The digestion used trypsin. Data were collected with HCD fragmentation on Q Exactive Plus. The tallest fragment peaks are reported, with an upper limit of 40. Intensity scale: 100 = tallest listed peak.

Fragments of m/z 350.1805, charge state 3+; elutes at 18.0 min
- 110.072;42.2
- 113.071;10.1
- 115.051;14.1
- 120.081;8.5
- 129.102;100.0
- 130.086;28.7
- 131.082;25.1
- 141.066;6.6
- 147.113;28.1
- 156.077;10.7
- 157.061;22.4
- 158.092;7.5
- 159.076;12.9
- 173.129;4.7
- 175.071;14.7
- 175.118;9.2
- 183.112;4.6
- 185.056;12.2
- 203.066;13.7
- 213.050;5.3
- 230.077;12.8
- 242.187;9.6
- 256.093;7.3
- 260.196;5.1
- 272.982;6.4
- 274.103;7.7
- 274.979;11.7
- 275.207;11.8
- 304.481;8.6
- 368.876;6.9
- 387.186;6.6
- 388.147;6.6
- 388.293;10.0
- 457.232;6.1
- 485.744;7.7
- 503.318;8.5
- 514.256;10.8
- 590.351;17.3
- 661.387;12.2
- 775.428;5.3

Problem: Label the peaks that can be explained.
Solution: y1 = 147.113 | y2 = 275.207 | y3 = 388.293 | y4 = 503.318 | y5 = 590.351 | y6 = 661.387 | y7 = 775.428 | b2 = 159.076 | b3 = 274.103 | b4 = 388.147 | y1-H2O = 129.102 | y1-NH3 = 130.086 | b2-H2O = 141.066 | b3-H2O = 256.093 | a2 = 131.082 | int. ASDL = 387.186

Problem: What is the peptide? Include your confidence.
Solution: ASDNASDLKK
Confidence in the match: 0.99
Runners-up: n/a

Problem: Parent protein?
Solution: ATP synthase gamma chain 1, chloroplastic (ATPC1, Q01908), residues 335 to 344; number of other genes with the same peptide: 2.